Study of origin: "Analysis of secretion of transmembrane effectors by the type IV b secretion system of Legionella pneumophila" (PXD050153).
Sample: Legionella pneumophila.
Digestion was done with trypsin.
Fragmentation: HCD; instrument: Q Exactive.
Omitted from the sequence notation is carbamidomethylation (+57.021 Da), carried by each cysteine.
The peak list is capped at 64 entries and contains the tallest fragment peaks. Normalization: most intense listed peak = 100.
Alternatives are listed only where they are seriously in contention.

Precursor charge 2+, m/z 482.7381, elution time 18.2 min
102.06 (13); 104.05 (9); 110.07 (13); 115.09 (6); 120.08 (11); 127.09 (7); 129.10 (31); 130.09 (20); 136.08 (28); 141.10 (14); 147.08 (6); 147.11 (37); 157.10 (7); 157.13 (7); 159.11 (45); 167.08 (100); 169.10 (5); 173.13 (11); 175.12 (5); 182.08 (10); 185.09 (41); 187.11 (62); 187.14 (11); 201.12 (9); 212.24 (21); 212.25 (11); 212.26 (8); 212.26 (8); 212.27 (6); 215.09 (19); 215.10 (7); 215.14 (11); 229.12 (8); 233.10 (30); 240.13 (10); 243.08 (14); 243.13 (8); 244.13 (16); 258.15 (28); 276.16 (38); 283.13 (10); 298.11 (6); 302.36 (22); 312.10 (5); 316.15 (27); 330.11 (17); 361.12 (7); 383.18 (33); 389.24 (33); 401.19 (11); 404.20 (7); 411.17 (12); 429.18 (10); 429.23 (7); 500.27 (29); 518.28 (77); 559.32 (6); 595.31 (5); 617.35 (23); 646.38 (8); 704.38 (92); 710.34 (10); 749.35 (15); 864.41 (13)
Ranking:
1. EMSVEIEK (prob. 99%)
PTMs: none | Theoretical neutral mass: 963.4583 Da | Bond coverage: 6 of 7 | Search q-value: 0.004 | Measured neutral mass: 963.462 Da | Order not shown by the fragments: E1-M2
What each peak is:
m/z 102.06: a(1)
m/z 104.05: Imm-M
m/z 129.10: y(1)-H2O
m/z 130.09: y(1)-NH3
m/z 147.11: y(1)
m/z 233.10: a(2)
m/z 243.08: b(2)-H2O
m/z 258.15: y(2)-H2O
m/z 276.16: y(2)
m/z 316.15: internal SVE
m/z 330.11: b(3)-H2O
m/z 389.24: y(3)
m/z 429.18: b(4)-H2O
m/z 429.23: internal SVEI
m/z 500.27: y(4)-H2O
m/z 518.28: y(4)
m/z 617.35: y(5)
m/z 704.38: y(6)